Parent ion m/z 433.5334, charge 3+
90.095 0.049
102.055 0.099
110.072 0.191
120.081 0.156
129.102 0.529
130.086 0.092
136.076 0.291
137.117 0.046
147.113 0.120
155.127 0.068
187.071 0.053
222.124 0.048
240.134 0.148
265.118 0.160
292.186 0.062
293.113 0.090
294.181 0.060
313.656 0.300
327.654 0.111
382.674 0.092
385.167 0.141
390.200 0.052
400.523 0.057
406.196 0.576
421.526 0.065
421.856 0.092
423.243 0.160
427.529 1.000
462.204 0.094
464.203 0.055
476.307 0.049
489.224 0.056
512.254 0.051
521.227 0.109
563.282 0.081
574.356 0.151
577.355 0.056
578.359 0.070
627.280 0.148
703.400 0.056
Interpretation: EKNYHDAM(ox)FK
Posterior probability: 0.99
Mods: oxidation on M8
Formula: C57H83N15O18S
Share of listed intensity explained: 61%
Bonds covered: 7 of 9
Protein: Eukaryotic translation initiation factor 3 subunit L (eIF3l, Q9VTU4)
Location: 363-372
Protein's organism: Drosophila melanogaster
Neutral mass: 1297.578 Da
Order not fixed by the main ion series: E1-K2, A7-M8
Ion assignments:
147.113 y1
294.181 y2
512.254 y4
627.280 y5
382.674 y6(2+)
464.203 y7(2+)
521.227 y8(2+)
129.102 y1-18
130.086 y1-17
563.282 y5-64
489.224 y8-64(2+)
240.134 b2-18
327.654 b5-18(2+)
385.167 b6-18(2+)
102.055 a1
427.529 precursor-18(3+)
187.071 DA internal
110.072 immonium H
120.081 immonium F
136.076 immonium Y

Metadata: Derived from Drosophila melanogaster. The sample: strain: S2R+; material: cells; silac mix: Hakai knockdown (heavy) vs lacZ control knockdown (light), forward. Proteolytic enzyme: trypsin. Measured on Q Exactive Plus (HCD).